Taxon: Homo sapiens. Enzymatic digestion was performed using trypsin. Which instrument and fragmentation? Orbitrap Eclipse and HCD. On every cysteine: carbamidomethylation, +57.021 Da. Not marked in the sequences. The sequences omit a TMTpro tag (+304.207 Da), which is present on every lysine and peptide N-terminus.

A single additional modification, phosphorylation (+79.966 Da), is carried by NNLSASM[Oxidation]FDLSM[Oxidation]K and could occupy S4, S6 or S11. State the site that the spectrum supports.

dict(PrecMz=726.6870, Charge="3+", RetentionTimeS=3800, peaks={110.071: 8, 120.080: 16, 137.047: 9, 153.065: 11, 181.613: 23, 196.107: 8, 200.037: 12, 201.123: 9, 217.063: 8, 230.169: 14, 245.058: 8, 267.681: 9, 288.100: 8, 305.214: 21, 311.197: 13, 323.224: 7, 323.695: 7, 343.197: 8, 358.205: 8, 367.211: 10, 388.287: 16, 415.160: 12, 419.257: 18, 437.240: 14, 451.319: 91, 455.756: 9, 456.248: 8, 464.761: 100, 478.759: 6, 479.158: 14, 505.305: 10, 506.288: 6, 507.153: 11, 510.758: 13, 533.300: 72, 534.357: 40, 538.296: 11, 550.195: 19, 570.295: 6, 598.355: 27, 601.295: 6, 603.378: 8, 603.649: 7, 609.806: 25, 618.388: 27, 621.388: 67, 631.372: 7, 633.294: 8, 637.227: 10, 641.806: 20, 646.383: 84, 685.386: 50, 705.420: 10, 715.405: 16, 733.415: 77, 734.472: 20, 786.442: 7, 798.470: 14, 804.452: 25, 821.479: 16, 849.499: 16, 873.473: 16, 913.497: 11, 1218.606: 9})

Judged by b4 at 733.415 and b5 at 804.452, the fit is to S6 and not to S4. Putting the modification on S6 matches y3 at 685.386, y4 at 798.470 and y5 at 913.497; putting it on S11 does not. With the modification at S6, the peptide reads NNLSAS[Phospho]M[Oxidation]FDLSM[Oxidation]K.

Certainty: 99%
Explained peaks: 120.080 = imm. F | 201.123 = int. LS | 305.214 = cleaved tag | 311.197 = y3-CH4SO++ | 343.197 = y3++ | 419.257 = b1 | 451.319 = y1 | 505.305 = a2 | 533.300 = b2 | 534.357 = y2-CH4SO | 598.355 = y2 | 618.388 = a3 | 621.388 = y3-CH4SO | 646.383 = b3 | 685.386 = y3 | 705.420 = a4 | 715.405 = b4-H2O | 733.415 = b4 | 734.472 = y4-CH4SO | 786.442 = b5-H2O | 798.470 = y4 | 804.452 = b5 | 849.499 = y5-CH4SO | 873.473 = b6-H3PO4 | 913.497 = y5